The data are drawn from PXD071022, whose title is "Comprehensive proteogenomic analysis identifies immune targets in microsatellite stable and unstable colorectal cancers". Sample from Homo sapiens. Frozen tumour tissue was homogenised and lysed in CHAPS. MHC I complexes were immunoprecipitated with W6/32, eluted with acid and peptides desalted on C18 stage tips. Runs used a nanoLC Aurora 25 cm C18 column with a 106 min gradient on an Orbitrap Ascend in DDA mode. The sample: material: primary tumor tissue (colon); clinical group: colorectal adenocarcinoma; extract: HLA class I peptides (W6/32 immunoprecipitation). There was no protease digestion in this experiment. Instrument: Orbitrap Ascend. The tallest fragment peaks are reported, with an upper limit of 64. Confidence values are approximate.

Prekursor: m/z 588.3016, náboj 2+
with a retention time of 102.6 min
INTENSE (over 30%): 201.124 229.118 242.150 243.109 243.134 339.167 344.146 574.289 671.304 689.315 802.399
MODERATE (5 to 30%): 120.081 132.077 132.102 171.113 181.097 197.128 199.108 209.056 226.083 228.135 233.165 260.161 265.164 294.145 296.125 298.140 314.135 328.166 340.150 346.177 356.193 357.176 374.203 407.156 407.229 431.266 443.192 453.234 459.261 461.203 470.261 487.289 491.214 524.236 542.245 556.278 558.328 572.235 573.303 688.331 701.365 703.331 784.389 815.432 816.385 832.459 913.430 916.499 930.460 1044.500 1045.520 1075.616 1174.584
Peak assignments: y1 +L = 132.10 | y2 +Q = 260.16 | y3 +N = 374.20 | y4 +L = 487.29 | y7 +PTF = 832.46 | b2 +VE = 229.12 | b3 +D = 344.15 | b5 +PT = 542.25 | b6 +F = 689.32 | b7 +L = 802.40 | b9 +NQ = 1044.50 | y2-H2O = 242.15 | y2-NH3 = 243.13 | y3-H2O = 356.19 | y3-NH3 = 357.18 | y4-NH3 = 470.26 | y7-NH3 = 815.43 | y8-NH3 = 930.46 | b5-H2O = 524.24 | b6-H2O = 671.30 | b7-H2O = 784.39 | a2 = 201.12 | int(PT-CO) = 171.11 | int(PT-H2O) = 181.10 | int(PT) = 199.11 | int(LN) = 228.14 | int(NQ) = 243.11 | int(DPT-H2O) = 296.13 | int(DPT) = 314.14 | int(PTF-H2O) = 328.17 | int(PTF) = 346.18 | int(PTFL) = 459.26 | int(DPTF) = 461.20 | int(PTFLN) = 573.30 | int(PTFLNQ) = 701.37 | imm(F) = 120.08
Top hit: VEDPTFLNQL - 0.99
Molecular formula: C53H82N12O18 | Monoisotopic mass: 1174.5870 Da | Mass error: +1.4 ppm | Explained intensity: 73% | Bond coverage: 7 of 9 | Neutral mass: 1174.589 Da | Stretches of unproven order: V1-E2, P4-T5